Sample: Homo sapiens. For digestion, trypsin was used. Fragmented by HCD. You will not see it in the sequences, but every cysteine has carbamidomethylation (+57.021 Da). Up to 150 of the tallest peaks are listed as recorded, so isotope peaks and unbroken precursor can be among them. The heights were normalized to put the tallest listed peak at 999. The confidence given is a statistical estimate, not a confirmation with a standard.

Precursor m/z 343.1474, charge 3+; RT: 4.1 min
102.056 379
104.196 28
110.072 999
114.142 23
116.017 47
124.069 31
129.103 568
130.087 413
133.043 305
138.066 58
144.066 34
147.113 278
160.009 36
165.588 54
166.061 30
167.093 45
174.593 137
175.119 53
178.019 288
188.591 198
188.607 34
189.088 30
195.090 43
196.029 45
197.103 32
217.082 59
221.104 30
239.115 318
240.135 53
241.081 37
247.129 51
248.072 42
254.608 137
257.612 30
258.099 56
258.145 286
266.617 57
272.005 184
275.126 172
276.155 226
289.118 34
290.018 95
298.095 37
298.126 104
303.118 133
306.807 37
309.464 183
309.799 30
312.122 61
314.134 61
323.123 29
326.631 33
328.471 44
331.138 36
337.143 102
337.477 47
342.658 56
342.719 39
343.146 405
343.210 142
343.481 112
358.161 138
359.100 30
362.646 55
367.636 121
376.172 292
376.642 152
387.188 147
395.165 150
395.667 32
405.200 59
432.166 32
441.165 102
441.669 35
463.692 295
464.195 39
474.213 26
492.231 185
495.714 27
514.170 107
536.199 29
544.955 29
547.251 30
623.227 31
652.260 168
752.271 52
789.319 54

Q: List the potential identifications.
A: THHCSEEK, 99%

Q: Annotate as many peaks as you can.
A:
y1: 147.113
y2: 276.155
y3: 405.200
y4: 492.231
y5: 652.260
y5^2: 326.631
y6: 789.319
y6^2: 395.165
y7^2: 463.692
y7^3: 309.464
b2: 239.115
b3: 376.172
b3^2: 188.591
b4: 536.199
b5: 623.227
b5^2: 312.122
b6: 752.271
b6^2: 376.642
b7^2: 441.165
y1-18: 129.103
y1-17: 130.087
y2-18: 258.145
y3-18: 387.188
y4-18: 474.213
b2-18: 221.104
b3-18: 358.161
b5-18^2: 303.118
b6-18^2: 367.636
b7-18^2: 432.166
precursor-18^3: 337.143
precursor^3: 343.146
int. SE-28: 189.088
int. SE: 217.082
int. HH-28: 247.129
int. CS: 248.072
int. HH: 275.126
int. HC: 298.095
int. HCSE: 514.170
imm. E: 102.056
imm. H: 110.072
imm. C(cam): 133.043
y7^3 13C: 309.799
precursor-18^3 13C: 337.477
precursor^3 13C: 343.481
y6^2 13C: 395.667
b7^2 13C: 441.669
y7^2 13C: 464.195